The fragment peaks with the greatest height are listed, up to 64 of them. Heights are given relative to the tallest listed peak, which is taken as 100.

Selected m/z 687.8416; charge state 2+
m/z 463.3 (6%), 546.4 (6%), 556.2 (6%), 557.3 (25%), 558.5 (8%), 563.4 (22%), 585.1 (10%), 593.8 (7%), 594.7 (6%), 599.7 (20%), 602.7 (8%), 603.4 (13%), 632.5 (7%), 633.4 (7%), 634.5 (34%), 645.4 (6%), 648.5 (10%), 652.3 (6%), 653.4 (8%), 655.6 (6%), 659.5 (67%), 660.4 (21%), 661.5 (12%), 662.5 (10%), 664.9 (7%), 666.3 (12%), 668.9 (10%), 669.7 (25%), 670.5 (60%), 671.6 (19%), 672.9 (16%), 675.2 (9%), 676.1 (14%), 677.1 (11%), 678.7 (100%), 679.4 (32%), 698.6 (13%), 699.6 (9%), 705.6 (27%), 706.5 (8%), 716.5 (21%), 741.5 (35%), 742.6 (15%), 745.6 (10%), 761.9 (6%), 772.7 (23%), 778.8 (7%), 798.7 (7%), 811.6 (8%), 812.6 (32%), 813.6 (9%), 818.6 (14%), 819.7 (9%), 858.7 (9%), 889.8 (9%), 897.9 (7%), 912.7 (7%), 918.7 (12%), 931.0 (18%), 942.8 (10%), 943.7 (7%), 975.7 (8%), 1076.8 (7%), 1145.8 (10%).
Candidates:
1) [+42.0106]-GAVSEAIAADTAEK	very likely, 90%
Mods: acetylation on the N-terminus
Monoisotopic mass: 1373.6674 Da
Explained intensity: 42%
What each peak is:
m/z 463.3 (6%) [unassigned], 546.4 (6%) [y5-NH3], 556.2 (6%) [unassigned], 557.3 (25%) [b6], 558.5 (8%) [b6 isotope], 563.4 (22%) [y5], 585.1 (10%) [unassigned], 593.8 (7%) [unassigned], 594.7 (6%) [unassigned], 599.7 (20%) [unassigned], 602.7 (8%) [unassigned], 603.4 (13%) [unassigned], 632.5 (7%) [unassigned], 633.4 (7%) [unassigned], 634.5 (34%) [y6], 645.4 (6%) [unassigned], 648.5 (10%) [unassigned], 652.3 (6%) [unassigned], 653.4 (8%) [unassigned], 655.6 (6%) [unassigned], 659.5 (67%) [unassigned], 660.4 (21%) [unassigned], 661.5 (12%) [unassigned], 662.5 (10%) [unassigned], 664.9 (7%) [unassigned], 666.3 (12%) [unassigned], 668.9 (10%) [unassigned], 669.7 (25%) [unassigned], 670.5 (60%) [b7], 671.6 (19%) [b7 isotope], 672.9 (16%) [unassigned], 675.2 (9%) [unassigned], 676.1 (14%) [unassigned], 677.1 (11%) [unassigned], 678.7 (100%) [precursor-H2O 2+], 679.4 (32%) [unassigned], 698.6 (13%) [unassigned], 699.6 (9%) [unassigned], 705.6 (27%) [y7], 706.5 (8%) [y7 isotope], 716.5 (21%) [unassigned], 741.5 (35%) [b8], 742.6 (15%) [b8 isotope], 745.6 (10%) [unassigned], 761.9 (6%) [unassigned], 772.7 (23%) [unassigned], 778.8 (7%) [unassigned], 798.7 (7%) [unassigned], 811.6 (8%) [unassigned], 812.6 (32%) [b9], 813.6 (9%) [b9 isotope], 818.6 (14%) [y8], 819.7 (9%) [y8 isotope], 858.7 (9%) [unassigned], 889.8 (9%) [unassigned], 897.9 (7%) [unassigned], 912.7 (7%) [unassigned], 918.7 (12%) [unassigned], 931.0 (18%) [unassigned], 942.8 (10%) [unassigned], 943.7 (7%) [unassigned], 975.7 (8%) [unassigned], 1076.8 (7%) [unassigned], 1145.8 (10%) [unassigned].

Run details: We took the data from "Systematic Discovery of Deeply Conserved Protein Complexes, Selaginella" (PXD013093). The specimen is from Selaginella moellendorffii. The peptides result from digestion with trypsin. The spectra were recorded on Orbitrap Fusion Lumos. Fragment m/z values are accurate only to about 0.5.